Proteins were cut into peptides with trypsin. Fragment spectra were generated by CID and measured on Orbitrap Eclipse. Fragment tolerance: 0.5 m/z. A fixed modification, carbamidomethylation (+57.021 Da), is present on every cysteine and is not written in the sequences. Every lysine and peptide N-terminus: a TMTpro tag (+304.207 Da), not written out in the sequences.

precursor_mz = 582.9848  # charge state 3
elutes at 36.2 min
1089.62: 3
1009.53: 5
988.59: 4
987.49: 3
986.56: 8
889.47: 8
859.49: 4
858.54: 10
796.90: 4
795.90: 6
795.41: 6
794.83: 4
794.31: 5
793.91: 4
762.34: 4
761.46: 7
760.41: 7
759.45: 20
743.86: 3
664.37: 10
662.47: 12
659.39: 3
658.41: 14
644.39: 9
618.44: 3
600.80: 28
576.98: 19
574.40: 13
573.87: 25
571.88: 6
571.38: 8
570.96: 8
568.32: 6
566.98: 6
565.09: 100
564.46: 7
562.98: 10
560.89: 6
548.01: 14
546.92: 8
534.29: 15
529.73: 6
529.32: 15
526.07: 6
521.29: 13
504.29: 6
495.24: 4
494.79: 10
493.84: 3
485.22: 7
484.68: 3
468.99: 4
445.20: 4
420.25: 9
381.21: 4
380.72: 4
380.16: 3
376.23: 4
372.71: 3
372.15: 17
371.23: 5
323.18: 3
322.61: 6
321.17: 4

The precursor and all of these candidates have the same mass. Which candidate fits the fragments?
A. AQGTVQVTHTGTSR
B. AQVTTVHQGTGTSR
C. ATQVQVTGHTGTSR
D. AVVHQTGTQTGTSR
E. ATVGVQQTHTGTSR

Pick A, AQGTVQVTHTGTSR.

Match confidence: confident, 99%
Assignments: 420.25 y4, 521.29 y5, 658.41 y6, 759.45 y7, 858.54 y8, 986.56 y9, 493.84 y9^2+, 376.23 b1, 662.47 b4, 761.46 b5, 889.47 b6, 988.59 b7, 494.79 b7^2+, 1089.62 b8, 664.37 b10^2+, 534.29 y10-H2O^2+, 644.39 b4-H2O, 659.39 y6 M+1, 760.41 y7 M+1, 762.34 b5 M+1, 859.49 y8 M+1, 987.49 y9 M+1